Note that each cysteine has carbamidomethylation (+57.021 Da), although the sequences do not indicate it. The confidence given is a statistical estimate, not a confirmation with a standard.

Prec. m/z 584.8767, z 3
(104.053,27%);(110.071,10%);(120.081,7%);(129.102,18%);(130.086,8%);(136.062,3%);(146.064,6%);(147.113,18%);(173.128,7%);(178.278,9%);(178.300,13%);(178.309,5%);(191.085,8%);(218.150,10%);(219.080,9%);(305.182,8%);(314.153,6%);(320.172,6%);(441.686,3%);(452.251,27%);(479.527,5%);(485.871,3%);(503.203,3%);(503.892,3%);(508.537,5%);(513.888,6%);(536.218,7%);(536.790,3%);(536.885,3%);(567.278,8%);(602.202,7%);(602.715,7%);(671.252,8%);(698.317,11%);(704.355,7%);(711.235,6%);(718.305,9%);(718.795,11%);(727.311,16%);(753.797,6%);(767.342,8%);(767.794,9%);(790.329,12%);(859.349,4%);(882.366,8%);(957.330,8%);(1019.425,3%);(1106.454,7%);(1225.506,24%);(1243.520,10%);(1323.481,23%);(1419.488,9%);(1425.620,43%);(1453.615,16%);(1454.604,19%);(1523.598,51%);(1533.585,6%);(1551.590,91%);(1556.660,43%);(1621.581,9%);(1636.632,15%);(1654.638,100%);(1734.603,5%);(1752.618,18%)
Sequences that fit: {"MS(ph)LHSHDS(ph)MDFSAK": "65%", "MSLHS(ph)HDS(ph)MDFSAK": "30%"}
Localization is not certain.
Measured neutral mass: 1751.608 Da
Peak assignments, taking the likeliest candidate: y13-H3PO4 1523.598, Imm-M 104.053, y4 452.251, y11-H2O 1323.481, parent 1752.618, y1 147.113, y1-H2O 129.102, b7-H3PO4 790.329, y6 698.317, y12-H2O^2 718.795, y2 218.150, Imm-H 110.071, y11-H3PO4 1243.520, y13 1621.581, y5 567.278, y11^2 671.252, b8-H3PO4 957.330, y1-NH3 130.086, y8-H3PO4 882.366, y3 305.182, y7-H3PO4 767.342, Imm-F 120.081, b10-H3PO4^2 602.202, y10-H3PO4 1106.454, b3-H3PO4 314.153, y8-H3PO4^2 441.686, y9-H3PO4 1019.425

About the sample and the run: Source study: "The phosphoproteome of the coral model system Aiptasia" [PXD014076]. Biological source: Exaiptasia diaphana. Recorded for this sample: material: whole anemones; extract: TiO2 phosphopeptide enrichment after high pH fractionation. The protein sample was treated with trypsin for digestion. These are deconvoluted peaks, so an ion of higher charge, the precursor included, can appear at its 1+ m/z.